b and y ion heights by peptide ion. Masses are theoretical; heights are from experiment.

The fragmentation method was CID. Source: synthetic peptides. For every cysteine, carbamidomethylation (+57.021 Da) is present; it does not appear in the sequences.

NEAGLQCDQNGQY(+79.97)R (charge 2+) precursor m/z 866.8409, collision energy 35
745.298|100 y12(2+)
1120.388|34 y8
603.229|33 y4
960.357|25 y7
717.272|21 y5
1418.552|21 y11
709.780|20 y11(2+)
418.149|16 y2
809.819|13 y13(2+)
485.235|12 b5
613.294|12 b6
845.330|12 y6
1130.453|11 b10
1361.530|10 y10
888.352|9 b8
1016.410|9 b9
1248.446|8 y9
624.727|7 y9(2+)
773.325|7 b7
315.130|6 b3
546.207|5 y3
681.269|5 y10(2+)
1315.533|5 b12
372.151|4 b4
560.698|2 y8(2+)
1187.475|2 b11
1489.589|2 y12
1558.563|2 b13
244.093|1 b2

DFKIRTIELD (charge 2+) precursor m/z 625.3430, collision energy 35
567.830|100 y9(2+)
558.824|46 b9(2+)
859.488|31 y7
502.282|26 b8(2+)
494.295|25 y8(2+)
746.404|20 y6
1003.557|20 b8
874.515|17 b7
504.282|8 b4
987.583|8 y8
247.129|6 y2
660.383|5 b5
263.103|2 b2
373.706|2 y6(2+)
376.171|2 y3
391.198|2 b3
437.761|2 b7(2+)
590.303|2 y5
761.430|2 b6
1116.641|1 b9

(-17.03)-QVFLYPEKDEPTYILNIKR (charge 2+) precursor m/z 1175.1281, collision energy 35
858.470|100 y14(2+)
1715.933|99 y14
1117.673|88 y9
1246.715|61 y10
1361.742|45 y11
940.002|39 y15(2+)
1103.541|31 b9
471.260|19 b4
1489.837|17 y12
745.422|16 y12(2+)
1119.612|14 y18(2+)
1232.583|14 b10
643.425|13 y5
756.509|11 y6
358.176|9 b3
1070.078|9 y17(2+)
996.544|8 y16(2+)
919.572|7 y7
530.341|6 y4
634.324|5 b5
1618.880|5 y13
1878.996|5 y15
1020.620|4 y8
809.944|3 y13(2+)
416.298|2 y3
860.419|2 b7
616.795|1 b10(2+)
797.377|1 b13(2+)

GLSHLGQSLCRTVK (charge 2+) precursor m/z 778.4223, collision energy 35
705.370|100 b13(2+)
1048.557|93 y9
693.368|65 b7
649.854|50 y11(2+)
655.835|42 b12(2+)
508.288|37 b5
1161.641|30 y10
863.477|26 y7
749.912|22 y13(2+)
663.361|18 y5
395.204|13 b4
605.311|12 b11(2+)
991.535|12 y8
893.484|11 b9
565.309|10 b6
1053.515|9 b10
503.330|8 y4
1209.616|8 b11
1409.732|7 b13
581.324|5 y10(2+)
347.229|4 y3
524.782|3 y9(2+)
527.261|3 b10(2+)
1310.663|3 b12
1298.700|2 y11
390.704|1 b8(2+)
447.246|1 b9(2+)

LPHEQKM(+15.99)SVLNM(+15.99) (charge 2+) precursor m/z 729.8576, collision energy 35
624.789|100 y10(2+)
647.335|17 b11(2+)
1293.662|14 b11
673.316|9 y11(2+)
1066.535|8 b9
1179.619|6 b10
393.180|4 y3
280.096|3 y2
533.771|3 b9(2+)
590.313|3 b10(2+)
982.470|3 y8
1111.512|3 y9
477.246|2 b4
605.304|2 b5
854.411|2 y7
579.281|1 y5
1248.571|1 y10